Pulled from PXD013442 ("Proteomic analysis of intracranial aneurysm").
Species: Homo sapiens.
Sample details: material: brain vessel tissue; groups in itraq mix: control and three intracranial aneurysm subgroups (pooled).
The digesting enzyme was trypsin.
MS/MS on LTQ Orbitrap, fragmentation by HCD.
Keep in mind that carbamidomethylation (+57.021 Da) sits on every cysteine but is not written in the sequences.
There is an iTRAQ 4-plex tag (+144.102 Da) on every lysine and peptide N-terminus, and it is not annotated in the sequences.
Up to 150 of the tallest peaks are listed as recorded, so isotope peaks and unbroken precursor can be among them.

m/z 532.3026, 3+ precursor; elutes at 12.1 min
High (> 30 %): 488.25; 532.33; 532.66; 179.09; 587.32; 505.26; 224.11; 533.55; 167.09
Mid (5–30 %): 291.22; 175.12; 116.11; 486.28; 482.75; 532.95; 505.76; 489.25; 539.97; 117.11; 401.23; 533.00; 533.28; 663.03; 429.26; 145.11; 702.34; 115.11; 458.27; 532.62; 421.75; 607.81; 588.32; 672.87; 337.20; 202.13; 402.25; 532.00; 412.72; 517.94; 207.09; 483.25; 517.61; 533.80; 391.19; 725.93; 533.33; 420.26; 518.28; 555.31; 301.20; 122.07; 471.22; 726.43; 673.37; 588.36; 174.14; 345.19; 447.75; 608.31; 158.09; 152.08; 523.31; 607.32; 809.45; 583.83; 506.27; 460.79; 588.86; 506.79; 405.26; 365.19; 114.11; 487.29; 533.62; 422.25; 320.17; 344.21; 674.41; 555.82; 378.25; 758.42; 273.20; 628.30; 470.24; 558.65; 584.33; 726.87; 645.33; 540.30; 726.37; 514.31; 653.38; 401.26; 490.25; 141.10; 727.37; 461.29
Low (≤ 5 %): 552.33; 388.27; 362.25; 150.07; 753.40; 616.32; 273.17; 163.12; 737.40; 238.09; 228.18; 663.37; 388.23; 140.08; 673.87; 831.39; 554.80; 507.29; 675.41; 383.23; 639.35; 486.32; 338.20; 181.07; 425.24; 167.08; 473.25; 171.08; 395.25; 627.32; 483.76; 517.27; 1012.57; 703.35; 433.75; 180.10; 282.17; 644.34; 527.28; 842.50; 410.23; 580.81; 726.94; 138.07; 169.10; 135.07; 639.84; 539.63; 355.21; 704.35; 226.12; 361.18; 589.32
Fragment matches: 175.12: y1 | 345.19: y3 | 674.41: y5 | 842.50: y7 | 421.75: y7++ | 1012.57: y9 | 506.79: y9++ | 555.31: y10++ | 583.83: y11++ | 202.13: b1 | 301.20: b2 | 429.26: b3 | 486.28: b4 | 753.40: b7 | 158.09: y1-NH3 | 639.35: y12-NH3++ | 174.14: a1 | 273.20: a2 | 401.26: a3 | 145.11: intact tag | 114.11: reporter | 115.11: reporter | 116.11: reporter | 117.11: reporter | 422.25: y7++ isotope | 487.29: b4 isotope | 507.29: y9++ isotope | 584.33: y11++ isotope | 639.84: y12-NH3++ isotope
Candidates, best first:
* GVQGPP[Oxidation]GPAGKP[Oxidation]GR: 75%